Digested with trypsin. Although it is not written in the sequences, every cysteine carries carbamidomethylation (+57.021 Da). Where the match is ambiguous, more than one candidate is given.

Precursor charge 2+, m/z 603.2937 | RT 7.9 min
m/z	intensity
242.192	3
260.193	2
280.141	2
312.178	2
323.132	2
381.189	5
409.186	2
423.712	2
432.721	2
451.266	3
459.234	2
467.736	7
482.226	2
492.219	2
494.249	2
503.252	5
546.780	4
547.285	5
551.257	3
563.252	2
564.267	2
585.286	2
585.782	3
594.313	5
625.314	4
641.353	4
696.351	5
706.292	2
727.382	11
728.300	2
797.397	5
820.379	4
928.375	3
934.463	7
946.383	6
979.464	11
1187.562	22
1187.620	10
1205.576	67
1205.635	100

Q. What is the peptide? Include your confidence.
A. EAAHTAYSDIK
Chance of being right: 99%

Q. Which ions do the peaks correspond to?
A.
260.193  y(2)
409.186  b(4)
467.736  y(8)++
492.219  b(5)-H2O
494.249  y(9)-H2O++
503.252  y(9)++
563.252  b(6)-H2O
625.314  y(5)
696.351  y(6)
797.397  y(7)
928.375  b(9)-H2O
934.463  y(8)
946.383  b(9)
1205.576  prec

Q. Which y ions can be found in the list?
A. y2, y5, y6, y7, y8 and y9.

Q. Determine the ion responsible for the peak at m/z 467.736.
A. For m/z 467.736, the assignment is y(8)++: the last 8 residues (HTAYSDIK), charge 2+.

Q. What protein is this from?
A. Oligoribonuclease, mitochondrial (REX2, P54964), residues 211 to 221.

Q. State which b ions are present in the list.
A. b4 and b9.